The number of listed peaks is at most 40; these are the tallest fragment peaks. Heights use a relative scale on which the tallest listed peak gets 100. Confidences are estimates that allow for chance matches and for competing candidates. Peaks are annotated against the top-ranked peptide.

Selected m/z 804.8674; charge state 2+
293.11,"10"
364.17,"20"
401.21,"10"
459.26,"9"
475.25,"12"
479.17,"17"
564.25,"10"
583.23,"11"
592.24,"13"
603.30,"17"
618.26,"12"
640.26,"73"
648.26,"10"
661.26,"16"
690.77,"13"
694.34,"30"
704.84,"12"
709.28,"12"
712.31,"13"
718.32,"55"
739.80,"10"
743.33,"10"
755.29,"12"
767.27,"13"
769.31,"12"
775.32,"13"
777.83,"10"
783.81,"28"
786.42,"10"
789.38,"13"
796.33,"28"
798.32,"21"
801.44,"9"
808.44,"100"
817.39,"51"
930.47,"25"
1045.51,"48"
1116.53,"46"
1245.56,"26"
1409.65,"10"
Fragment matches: 364.17 (b3+); 475.25 (b4-H2O+); 564.25 (b5+); 603.30 (y4+); 661.26 (b6-H2O+); 704.84 (y11++); 718.32 (y5+); 817.39 (y6+); 930.47 (y7+); 1045.51 (y8+); 1116.53 (y9+); 1245.56 (y10+)
Candidate sequences:
- SLYEADLVDEAK[Succinyl]R | 0.85
Formula: C69H109N17O27
Theoretical neutral mass: 1607.7679 Da
Explained intensity: 39%
Bond coverage: 8 of 12
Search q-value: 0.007
Neutral mass: 1607.720 Da

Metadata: The proteins underwent trypsin digestion. Fragment tolerance: 0.5 m/z.